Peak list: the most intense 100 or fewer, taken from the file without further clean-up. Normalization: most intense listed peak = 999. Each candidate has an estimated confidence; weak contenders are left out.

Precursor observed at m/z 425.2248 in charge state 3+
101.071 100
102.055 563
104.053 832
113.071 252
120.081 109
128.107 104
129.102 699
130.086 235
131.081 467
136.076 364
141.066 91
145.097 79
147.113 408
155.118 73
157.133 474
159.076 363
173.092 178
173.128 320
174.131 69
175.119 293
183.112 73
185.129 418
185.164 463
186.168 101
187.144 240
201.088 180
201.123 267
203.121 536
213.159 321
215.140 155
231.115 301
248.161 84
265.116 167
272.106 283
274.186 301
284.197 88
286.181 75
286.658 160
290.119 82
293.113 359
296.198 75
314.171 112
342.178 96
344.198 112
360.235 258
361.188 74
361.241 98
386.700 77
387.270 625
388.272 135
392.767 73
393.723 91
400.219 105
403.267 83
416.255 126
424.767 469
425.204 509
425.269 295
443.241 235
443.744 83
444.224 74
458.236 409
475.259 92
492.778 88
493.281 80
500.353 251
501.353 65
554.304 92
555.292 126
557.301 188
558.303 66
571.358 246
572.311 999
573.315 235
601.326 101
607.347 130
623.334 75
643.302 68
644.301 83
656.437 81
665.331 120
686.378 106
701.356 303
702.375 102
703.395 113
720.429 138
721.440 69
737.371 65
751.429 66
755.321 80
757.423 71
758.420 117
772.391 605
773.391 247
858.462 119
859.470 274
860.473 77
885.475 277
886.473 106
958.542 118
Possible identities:
#1 GTMVLAEPDGRK | confident, 99%
Modifications: none
Molecular formula: C53H92N16O18S
Precursor error: +2.3 ppm
Intensity explained: 42%
Precursor neutral mass: 1272.653 Da
Order not fixed by the main ion series: G1-T2, G10-R11
Matched peaks: y1 +K 147.11, y3 +GR 360.24, y4 +D 475.26, y5 +P 572.31, y5^2+ 286.66, y6 +E 701.36, y7 +A 772.39, y7^2+ 386.70, y8 +L 885.48, y8^2+ 443.24, y9^2+ +V 492.78, b2 +GT 159.08, b3 +M 290.12, y1-H2O 129.10, y1-NH3 130.09, y4-NH3 458.24, y5-H2O 554.30, y6-H2O^2+ 342.18, b2-H2O 141.07, b3-H2O 272.11, b6-H2O 555.29, a2 131.08, VLA internal 284.20, LAE internal 314.17, MVL internal 344.20, E immonium 102.06, M immonium 104.05, y3 13C 361.24, y8^2+ 13C 443.74, y9^2+ 13C 493.28, y5 13C 573.32, y7 13C 773.39, y8 13C 886.47
Probable co-eluting peptide: KEAAENELIVR [z=3] - y1 175.12, y2 274.19, y3 387.27, b4 400.22, y4 500.35, b6 643.30

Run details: Proteolytic enzyme: trypsin. Instrument: Orbitrap Exploris 480; fragmentation: HCD.